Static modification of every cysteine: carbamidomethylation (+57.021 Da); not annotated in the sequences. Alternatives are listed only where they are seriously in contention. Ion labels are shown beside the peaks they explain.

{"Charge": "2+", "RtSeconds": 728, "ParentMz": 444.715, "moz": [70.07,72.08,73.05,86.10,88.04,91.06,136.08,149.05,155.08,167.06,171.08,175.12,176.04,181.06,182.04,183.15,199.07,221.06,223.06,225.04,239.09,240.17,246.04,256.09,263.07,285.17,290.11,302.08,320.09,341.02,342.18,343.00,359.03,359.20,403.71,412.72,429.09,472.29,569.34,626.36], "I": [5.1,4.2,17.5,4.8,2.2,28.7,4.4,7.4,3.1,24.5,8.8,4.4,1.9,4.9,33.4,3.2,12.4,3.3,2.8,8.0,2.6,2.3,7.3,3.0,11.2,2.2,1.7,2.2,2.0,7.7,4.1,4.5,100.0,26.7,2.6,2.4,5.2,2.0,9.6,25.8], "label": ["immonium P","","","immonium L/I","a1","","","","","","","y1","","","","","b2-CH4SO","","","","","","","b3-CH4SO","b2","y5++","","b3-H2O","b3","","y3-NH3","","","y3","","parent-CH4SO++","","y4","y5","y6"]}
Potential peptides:
  DM(ox)GPIPSR, secure
Mods: oxidation on M2
Theoretical neutral mass: 887.4171 Da
Order taken from the database: D1-M2, P6-S7

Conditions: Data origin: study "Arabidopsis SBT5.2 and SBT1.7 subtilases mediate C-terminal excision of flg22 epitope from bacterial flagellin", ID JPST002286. For digestion, trypsin was used. The instrument was Q Exactive, and the fragmentation method was HCD.